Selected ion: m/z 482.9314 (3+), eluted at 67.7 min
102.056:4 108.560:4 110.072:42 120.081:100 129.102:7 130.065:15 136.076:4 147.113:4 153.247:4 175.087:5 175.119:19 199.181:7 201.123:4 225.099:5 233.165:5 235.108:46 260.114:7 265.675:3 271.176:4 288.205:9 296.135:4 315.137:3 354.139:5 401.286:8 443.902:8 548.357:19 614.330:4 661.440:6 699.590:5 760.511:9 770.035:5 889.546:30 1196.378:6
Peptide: DFASHEVLFLLR [secure]
Modified residues: none | Chemical formula: C68H103N17O18 | Source protein: Pyruvate, phosphate dikinase (HMPREF9195_01616, A0AA87NSD1) | Location: 125-136 | Precursor neutral mass: 1445.772 Da
What each peak is: 102.06 immonium E | 110.07 immonium H | 120.08 immonium F | 175.12 y1 | 225.10 internal SH | 235.11 a2 | 271.18 y2-NH3 | 288.21 y2 | 296.14 internal ASH | 354.14 internal SHE | 401.29 y3 | 548.36 y4 | 661.44 y5 | 760.51 y6 | 889.55 y7

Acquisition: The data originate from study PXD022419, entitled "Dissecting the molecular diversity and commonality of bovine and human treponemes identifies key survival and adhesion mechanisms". Sample details: material: cell pellet. Digest: trypsin. Spectra from Q Exactive.